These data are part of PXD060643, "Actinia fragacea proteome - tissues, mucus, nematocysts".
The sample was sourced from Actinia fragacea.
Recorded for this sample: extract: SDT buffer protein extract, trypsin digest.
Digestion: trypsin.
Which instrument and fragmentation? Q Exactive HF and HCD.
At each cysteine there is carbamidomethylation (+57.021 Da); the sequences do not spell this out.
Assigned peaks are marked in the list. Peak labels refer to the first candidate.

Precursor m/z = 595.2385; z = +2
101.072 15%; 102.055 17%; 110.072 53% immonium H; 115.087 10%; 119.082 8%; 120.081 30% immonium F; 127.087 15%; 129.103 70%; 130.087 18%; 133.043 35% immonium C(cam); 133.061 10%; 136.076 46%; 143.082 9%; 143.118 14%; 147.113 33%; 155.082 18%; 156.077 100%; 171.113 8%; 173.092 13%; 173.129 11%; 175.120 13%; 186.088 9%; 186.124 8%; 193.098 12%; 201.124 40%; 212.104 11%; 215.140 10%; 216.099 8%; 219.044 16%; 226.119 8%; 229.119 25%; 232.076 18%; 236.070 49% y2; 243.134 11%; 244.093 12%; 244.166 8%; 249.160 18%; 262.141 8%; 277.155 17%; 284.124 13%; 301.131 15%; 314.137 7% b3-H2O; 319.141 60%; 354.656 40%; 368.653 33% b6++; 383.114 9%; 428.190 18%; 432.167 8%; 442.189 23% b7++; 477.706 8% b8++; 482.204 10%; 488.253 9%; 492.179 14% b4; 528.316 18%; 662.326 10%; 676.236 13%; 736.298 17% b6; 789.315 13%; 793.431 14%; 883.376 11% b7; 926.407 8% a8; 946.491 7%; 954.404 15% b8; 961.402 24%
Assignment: HGHCPFFACG
Probability: 50%
Also possible: -